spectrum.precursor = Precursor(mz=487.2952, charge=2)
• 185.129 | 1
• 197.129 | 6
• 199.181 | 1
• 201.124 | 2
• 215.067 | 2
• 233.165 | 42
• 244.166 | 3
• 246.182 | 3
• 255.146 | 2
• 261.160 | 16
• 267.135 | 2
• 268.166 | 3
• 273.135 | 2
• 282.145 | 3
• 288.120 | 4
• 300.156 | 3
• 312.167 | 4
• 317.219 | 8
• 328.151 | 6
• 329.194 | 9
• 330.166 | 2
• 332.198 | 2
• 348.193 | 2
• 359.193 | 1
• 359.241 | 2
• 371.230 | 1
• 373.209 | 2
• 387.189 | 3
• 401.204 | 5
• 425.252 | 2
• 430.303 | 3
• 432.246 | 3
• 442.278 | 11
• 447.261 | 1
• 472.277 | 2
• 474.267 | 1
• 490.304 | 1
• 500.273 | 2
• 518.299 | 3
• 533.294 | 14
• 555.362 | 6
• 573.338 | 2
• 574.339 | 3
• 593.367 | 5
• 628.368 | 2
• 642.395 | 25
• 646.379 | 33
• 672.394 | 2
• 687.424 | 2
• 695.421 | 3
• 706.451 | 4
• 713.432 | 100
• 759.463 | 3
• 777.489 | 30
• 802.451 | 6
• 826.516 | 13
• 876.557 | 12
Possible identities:
#1 FLASILGPR | 99%
Molecular formula: C46H76N12O11
Theoretical neutral mass: 972.5757 Da
Precursor mass error: +0.2 ppm
Intensity explained: 55%
Backbone bonds with an ion: 6 of 8
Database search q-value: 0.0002
Species: Saccharomyces cerevisiae
Stretches of unproven order: G7-R9
Peak annotations: y3+ +GPR = 329.194, y4+ +L = 442.278, y5+ +I = 555.362, y6+ +S = 642.395, y7+ +A = 713.432, y8+ +L = 826.516, b2+ +FL = 261.160, b3+ +A = 332.198, y2-NH3+ = 255.146, y3-NH3+ = 312.167, y4-NH3+ = 425.252, y7-H2O+ = 695.421, a2+ = 233.165, int LA = 185.129, int SI = 201.124, int LGP = 268.166, int SILG = 371.230

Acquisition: Organism of origin: Saccharomyces cerevisiae. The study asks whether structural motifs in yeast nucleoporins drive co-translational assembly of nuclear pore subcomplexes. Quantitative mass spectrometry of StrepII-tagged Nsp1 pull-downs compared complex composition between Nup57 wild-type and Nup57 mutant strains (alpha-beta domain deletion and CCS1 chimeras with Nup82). Experimental condition: material: affinity pull-down eluate. The protease used was trypsin. MS used: Orbitrap Fusion Lumos. Note that fragments of known charge are reported as if singly charged.